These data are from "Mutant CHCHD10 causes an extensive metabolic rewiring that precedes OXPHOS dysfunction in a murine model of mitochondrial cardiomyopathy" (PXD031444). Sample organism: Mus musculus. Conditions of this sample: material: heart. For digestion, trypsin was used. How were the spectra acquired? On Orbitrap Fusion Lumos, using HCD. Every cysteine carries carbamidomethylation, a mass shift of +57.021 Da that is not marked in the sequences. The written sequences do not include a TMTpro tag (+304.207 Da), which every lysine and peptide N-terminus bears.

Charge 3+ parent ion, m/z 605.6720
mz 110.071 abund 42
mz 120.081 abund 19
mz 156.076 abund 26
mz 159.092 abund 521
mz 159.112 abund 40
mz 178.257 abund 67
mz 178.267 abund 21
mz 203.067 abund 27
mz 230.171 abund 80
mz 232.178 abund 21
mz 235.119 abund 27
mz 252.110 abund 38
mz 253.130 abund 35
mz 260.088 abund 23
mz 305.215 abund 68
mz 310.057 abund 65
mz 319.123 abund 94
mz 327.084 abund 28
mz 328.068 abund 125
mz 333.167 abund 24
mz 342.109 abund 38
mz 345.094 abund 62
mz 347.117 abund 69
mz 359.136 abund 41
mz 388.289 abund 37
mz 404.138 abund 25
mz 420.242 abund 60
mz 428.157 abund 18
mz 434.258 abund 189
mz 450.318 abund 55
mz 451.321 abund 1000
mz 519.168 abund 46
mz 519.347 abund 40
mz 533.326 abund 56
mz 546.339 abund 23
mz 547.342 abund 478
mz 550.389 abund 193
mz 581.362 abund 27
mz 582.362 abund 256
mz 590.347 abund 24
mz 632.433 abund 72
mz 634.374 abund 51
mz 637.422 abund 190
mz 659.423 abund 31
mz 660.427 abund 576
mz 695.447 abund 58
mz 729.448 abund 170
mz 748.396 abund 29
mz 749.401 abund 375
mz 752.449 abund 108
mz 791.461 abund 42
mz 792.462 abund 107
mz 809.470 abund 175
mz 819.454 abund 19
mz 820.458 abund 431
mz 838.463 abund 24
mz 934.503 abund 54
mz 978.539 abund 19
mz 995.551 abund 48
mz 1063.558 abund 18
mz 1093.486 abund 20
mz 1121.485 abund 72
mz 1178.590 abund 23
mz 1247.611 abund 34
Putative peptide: ELICWGDSVK [confident, 99%]
Modifications: only the fixed ones; Bond coverage: 9 of 9; Source protein: Glycogen debranching enzyme (Agl, F8VPN4); Location: 483-492; Protein's organism: Mus musculus; Measured neutral mass: 1813.994 Da
Matched peaks: 159.092 (W immonium), 203.067 (int. DS), 260.088 (int. GDS), 305.215 (intact tag), 319.123 (int. CW-CO), 347.117 (int. CW), 359.136 (int. WGD), 404.138 (int. CWG), 434.258 (b(1)), 451.321 (y(1)), 519.168 (int. CWGD), 519.347 (a(2)), 547.342 (b(2)), 550.389 (y(2)), 632.433 (a(3)), 637.422 (y(3)), 660.427 (b(3)), 752.449 (y(4)), 791.461 (y(5)-H2O), 792.462 (a(4)), 809.470 (y(5)), 820.458 (b(4)), 995.551 (y(6)), 1063.558 (b(6)), 1178.590 (b(7)), 1247.611 (b(8)-H2O)